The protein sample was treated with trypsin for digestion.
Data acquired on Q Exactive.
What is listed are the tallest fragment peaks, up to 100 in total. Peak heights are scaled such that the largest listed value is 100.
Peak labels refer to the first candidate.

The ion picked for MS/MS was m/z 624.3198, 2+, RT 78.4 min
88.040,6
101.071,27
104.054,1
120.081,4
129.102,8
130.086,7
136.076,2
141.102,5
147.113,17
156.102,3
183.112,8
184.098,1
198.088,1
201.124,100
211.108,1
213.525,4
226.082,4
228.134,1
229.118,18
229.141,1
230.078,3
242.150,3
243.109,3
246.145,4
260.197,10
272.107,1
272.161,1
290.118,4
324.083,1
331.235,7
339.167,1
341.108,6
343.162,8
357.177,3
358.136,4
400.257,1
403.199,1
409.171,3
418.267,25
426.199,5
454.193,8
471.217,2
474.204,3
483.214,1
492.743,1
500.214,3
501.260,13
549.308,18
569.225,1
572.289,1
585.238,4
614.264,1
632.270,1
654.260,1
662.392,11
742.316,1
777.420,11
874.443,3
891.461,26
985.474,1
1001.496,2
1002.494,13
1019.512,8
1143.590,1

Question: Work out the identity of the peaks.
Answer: 201.12 [a2] | 101.07 [imm. Q] | 891.46 [y8] | 418.27 [y4] | 229.12 [b2] | 549.31 [y5] | 147.11 [y1] | 1002.49 [y9-NH3] | 501.26 [y9-H2O 2+] | 662.39 [y6] | 777.42 [y7] | 260.20 [y2] | 454.19 [b4-NH3] | 1019.51 [y9] | 343.16 [internal NDL] | 129.10 [y1-H2O] | 130.09 [y1-NH3] | 331.24 [y3] | 88.04 [a1] | 290.12 [internal MSA] | 358.14 [internal QND] | 357.18 [b3] | 874.44 [y8-NH3] | 243.11 [internal QN] | 230.08 [internal ND] | 242.15 [internal LQ] | 474.20 [internal NDLM] | 471.22 [b4] | 569.23 [b5-NH3] | 403.20 [internal LMSA] | 272.16 [internal SAL] | 104.05 [imm. M] | 211.11 [b2-H2O] | 400.26 [y4-H2O] | 272.11 [internal MSA-H2O] | 339.17 [b3-H2O]

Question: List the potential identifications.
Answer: DLQNDLMSALK (confidence 0.99)

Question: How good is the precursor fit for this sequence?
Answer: Theory gives m/z 624.3186; the error is then +1.8 ppm.

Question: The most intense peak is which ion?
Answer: The peak at m/z 201.124 is the ion a2, which here means the first 2 residues (DL), charge 1+, minus CO.

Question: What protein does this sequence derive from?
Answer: F-actin-capping protein subunit beta (DPMN_120165, A0A9D4GMS8), residues 255 to 265.